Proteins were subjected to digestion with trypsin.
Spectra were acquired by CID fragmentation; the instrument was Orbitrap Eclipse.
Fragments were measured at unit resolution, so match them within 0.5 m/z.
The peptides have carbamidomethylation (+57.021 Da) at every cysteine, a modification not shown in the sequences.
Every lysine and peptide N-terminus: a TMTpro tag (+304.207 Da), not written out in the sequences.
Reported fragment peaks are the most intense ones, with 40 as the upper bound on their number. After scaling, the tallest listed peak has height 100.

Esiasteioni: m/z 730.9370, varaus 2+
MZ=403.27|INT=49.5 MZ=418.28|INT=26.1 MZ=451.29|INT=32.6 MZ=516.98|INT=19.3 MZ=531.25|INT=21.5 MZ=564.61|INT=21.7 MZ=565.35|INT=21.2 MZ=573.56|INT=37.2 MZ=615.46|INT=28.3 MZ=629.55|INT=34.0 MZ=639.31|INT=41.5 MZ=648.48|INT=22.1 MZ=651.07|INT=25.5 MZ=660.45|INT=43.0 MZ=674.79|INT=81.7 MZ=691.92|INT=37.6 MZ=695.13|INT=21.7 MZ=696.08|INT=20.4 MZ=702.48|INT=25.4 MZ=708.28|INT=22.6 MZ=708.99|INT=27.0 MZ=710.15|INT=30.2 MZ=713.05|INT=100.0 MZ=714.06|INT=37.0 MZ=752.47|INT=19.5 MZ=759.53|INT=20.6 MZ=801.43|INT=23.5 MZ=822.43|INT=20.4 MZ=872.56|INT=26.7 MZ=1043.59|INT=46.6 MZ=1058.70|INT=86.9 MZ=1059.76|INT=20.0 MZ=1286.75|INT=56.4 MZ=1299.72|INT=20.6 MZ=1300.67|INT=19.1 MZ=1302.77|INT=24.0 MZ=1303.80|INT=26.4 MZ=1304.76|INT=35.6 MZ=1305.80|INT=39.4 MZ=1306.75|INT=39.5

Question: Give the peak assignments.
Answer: 403.27 [y3], 702.48 [y6], 801.43 [y7], 1043.59 [y9], 418.28 [b1], 660.45 [b3], 759.53 [b4], 872.56 [b5], 1058.70 [b7], 1286.75 [b9], 1059.76 [b7 M+1]

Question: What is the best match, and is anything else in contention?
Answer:
- LLEVLADLDR	almost certain, 99%

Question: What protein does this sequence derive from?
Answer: RasGAP-activating-like protein 1 (RASAL1, O95294), residues 775 to 784.

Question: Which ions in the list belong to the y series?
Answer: y3, y6, y7 and y9.